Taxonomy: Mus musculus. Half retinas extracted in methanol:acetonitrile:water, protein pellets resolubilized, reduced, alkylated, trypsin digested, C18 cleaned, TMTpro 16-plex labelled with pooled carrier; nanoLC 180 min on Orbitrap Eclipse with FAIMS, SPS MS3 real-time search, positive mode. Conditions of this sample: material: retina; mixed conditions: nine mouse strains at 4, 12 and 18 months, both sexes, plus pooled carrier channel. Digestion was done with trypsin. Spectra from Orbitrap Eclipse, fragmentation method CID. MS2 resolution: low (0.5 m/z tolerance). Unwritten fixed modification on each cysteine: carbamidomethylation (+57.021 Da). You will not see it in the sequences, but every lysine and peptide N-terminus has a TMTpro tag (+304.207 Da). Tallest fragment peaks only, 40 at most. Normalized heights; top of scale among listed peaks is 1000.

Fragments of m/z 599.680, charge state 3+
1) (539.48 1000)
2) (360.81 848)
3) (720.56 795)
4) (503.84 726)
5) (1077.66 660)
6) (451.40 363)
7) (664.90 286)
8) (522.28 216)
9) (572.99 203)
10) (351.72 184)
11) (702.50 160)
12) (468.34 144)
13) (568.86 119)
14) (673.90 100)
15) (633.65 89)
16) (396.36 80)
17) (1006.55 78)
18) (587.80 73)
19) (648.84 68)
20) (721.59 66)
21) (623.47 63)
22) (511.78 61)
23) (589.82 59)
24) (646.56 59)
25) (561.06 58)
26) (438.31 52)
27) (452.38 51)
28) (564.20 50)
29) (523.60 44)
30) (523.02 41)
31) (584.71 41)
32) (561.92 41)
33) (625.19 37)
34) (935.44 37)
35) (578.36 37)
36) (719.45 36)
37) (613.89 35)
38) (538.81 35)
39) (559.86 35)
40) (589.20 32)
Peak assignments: y1 at 451.40; y2 at 522.28; y3 at 623.47; y4 at 720.56; y4²⁺ at 360.81; y5²⁺ at 396.36; y8²⁺ at 561.06; b6 at 935.44; b6²⁺ at 468.34; b7 at 1006.55; b7²⁺ at 503.84; b8 at 1077.66; b8²⁺ at 539.48; b9²⁺ at 587.80; b11²⁺ at 673.90; y4-H2O at 702.50; b11-H2O²⁺ at 664.90; y1 isotope at 452.38; y4 isotope at 721.59
Peptide candidates:
1) GITTEEAAPTAK 99%
Formula: C66[13C]14H135N15[15N]4O26
Share of listed intensity explained: 81%
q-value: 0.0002
Source protein: Rhodopsin kinase GRK1 (Grk1, Q9WVL4)
Residues: 546-557
Taxon: Mus musculus
Precursor neutral mass: 1796.018 Da